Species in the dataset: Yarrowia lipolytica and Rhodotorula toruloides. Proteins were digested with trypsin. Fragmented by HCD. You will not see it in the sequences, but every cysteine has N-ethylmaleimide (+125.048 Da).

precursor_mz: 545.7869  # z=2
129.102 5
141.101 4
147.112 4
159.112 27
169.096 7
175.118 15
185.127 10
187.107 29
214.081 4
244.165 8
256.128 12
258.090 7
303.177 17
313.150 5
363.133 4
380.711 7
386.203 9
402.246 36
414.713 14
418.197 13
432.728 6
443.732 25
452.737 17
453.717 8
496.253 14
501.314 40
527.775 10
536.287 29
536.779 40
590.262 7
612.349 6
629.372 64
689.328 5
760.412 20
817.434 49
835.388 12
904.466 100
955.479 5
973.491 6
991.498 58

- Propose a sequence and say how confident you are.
  VSSGMQVVQR (confidence 99%)

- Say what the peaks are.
  175.118 y(1), 303.177 y(2), 402.246 y(3), 501.314 y(4), 629.372 y(5), 760.412 y(6), 380.711 y(6) 2+, 817.434 y(7), 904.466 y(8), 452.737 y(8) 2+, 991.498 y(9), 496.253 y(9) 2+, 187.107 b(2), 590.262 b(6), 689.328 b(7), 612.349 y(5)-NH3, 443.732 y(8)-H2O 2+, 973.491 y(9)-H2O, 169.096 b(2)-H2O, 256.128 b(3)-H2O, 313.150 b(4)-H2O, 159.112 a(2), 536.779 prec-H2O 2+, 363.133 internal-SSGM

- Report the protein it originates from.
  Peptidyl-prolyl cis-trans isomerase (Rt10032_c16g5647, A0A511KMM6, Rhodotorula toruloides), residues 123 to 132 (other genes whose proteins hold it: 2).